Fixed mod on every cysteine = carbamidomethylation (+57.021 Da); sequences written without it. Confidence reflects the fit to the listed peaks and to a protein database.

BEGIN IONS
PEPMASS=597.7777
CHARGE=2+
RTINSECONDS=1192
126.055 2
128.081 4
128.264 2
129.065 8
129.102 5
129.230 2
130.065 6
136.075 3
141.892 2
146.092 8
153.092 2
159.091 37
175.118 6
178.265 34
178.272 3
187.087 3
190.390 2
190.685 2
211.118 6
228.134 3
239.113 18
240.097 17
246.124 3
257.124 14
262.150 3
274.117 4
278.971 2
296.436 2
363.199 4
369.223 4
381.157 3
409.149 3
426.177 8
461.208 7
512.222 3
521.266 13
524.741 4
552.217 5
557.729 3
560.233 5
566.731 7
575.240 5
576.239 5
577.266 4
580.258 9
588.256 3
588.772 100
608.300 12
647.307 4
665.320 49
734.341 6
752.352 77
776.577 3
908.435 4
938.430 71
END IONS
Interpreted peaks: 175.118 (y1+) | 262.150 (y2+) | 363.199 (y3+) | 521.266 (y5+) | 608.300 (y6+) | 665.320 (y7+) | 752.352 (y8+) | 938.430 (y9+) | 257.124 (b2+) | 647.307 (y7-H2O+) | 734.341 (y8-H2O+) | 461.208 (y9-NH3++) | 524.741 (y10-H2O++) | 239.113 (b2-H2O+) | 240.097 (b2-NH3+) | 426.177 (b3-NH3+) | 512.222 (b4-H2O+) | 588.772 (p-H2O++) | 246.124 (internal-WS-CO) | 274.117 (internal-WS) | 159.091 (imm. W)
Peptide call: QQWSGSGTTSR
ID confidence: 0.99
PTMs: none
Chemical formula: C48H75N17O19
Calculated mass: 1193.5425 Da
Precursor error: -1.4 ppm
Share of listed intensity explained: 73%
Bonds covered: 8 of 10
Protein: ADP-ribosyl cyclase/cyclic ADP-ribose hydrolase 1 (CD38, A0A096NZG8)

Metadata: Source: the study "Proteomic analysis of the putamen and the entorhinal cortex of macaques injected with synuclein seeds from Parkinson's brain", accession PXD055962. The sample: organism: Papio (baboon). The digest was prepared with trypsin. Measured on Orbitrap Fusion Lumos (HCD).